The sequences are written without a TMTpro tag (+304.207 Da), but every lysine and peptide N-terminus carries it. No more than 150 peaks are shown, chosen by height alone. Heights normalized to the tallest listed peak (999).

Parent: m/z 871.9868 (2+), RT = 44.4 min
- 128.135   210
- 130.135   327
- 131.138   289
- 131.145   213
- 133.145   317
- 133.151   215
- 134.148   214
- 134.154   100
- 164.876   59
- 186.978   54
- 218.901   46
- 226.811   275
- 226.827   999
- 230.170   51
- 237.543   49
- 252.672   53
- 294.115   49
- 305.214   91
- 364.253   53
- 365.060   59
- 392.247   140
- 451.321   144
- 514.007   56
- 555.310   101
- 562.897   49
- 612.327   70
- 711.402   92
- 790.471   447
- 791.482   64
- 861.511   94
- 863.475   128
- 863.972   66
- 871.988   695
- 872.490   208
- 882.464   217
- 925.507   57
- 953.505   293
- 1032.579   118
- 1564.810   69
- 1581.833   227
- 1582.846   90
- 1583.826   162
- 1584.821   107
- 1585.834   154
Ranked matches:
1. SYGVGNAPQNK: 99%
Mass error: -1.0 ppm | Bonds covered: 7 of 10 | Order not fixed by the main ion series: G5-N6, P8-N10
Annotation: reporter ion at 128.135; reporter ion at 130.135; reporter ion at 131.138; reporter ion at 131.145; reporter ion at 133.145; reporter ion at 133.151; reporter ion at 134.148; reporter ion at 134.154; intact tag at 305.214; a1 at 364.253; b1 at 392.247; y1 at 451.321; b2 at 555.310; b3 at 612.327; b4 at 711.402; y4 at 790.471; y4+i at 791.482; y5 at 861.511; parent-NH3²⁺ at 863.475; parent-NH3²⁺+i at 863.972; parent²⁺ at 871.988; parent²⁺+i at 872.490; b6 at 882.464; a7 at 925.507; b7 at 953.505; y7 at 1032.579

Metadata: The proteins underwent trypsin digestion. Which instrument? Orbitrap Fusion Lumos.